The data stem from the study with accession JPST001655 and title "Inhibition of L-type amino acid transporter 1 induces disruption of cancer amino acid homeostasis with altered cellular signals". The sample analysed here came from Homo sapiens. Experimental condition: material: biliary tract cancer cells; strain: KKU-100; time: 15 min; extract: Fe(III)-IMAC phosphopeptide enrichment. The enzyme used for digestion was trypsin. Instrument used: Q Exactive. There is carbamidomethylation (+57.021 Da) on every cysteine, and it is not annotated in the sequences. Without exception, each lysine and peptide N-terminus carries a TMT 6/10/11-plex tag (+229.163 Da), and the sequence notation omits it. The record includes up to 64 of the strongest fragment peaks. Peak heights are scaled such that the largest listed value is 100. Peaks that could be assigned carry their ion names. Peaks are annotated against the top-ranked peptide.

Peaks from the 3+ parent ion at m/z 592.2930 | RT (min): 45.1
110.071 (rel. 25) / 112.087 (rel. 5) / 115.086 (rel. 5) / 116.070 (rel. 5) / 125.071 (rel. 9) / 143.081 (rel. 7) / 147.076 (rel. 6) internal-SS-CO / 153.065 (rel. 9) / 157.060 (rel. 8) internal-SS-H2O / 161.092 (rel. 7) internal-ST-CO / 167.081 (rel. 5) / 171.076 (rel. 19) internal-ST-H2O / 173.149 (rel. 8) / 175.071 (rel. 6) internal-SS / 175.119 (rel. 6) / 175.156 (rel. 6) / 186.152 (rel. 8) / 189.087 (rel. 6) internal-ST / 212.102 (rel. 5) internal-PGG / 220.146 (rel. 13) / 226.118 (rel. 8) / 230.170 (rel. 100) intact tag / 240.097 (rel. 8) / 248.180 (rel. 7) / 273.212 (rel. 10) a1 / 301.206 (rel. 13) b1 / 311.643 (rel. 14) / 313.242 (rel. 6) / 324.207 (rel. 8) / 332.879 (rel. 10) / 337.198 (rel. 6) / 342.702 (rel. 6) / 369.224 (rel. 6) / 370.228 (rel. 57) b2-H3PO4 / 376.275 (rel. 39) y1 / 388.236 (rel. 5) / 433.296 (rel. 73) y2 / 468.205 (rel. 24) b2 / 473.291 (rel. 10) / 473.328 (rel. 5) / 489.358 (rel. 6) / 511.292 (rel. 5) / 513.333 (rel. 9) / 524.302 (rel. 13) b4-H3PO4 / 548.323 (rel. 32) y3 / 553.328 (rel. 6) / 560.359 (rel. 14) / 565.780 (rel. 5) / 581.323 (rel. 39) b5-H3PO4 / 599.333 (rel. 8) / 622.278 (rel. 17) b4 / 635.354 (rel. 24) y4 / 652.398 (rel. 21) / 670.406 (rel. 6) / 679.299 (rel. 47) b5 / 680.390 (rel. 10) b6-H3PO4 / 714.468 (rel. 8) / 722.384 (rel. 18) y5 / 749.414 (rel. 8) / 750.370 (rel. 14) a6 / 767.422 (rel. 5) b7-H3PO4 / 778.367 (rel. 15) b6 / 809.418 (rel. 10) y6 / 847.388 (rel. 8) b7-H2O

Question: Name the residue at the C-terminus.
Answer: K = lysine.

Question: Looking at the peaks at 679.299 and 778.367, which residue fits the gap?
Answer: Observed 99.068, residue mass 99.068, matched to valine (V).

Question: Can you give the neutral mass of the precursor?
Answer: (m/z − 1.00728) × 3 = 1773.857 Da.

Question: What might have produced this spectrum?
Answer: AS(ph)PGGVSTSSSDGK
Conf.: very strong

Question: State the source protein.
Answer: Atrophin-1 (ATN1, P54259), residues 33 to 46.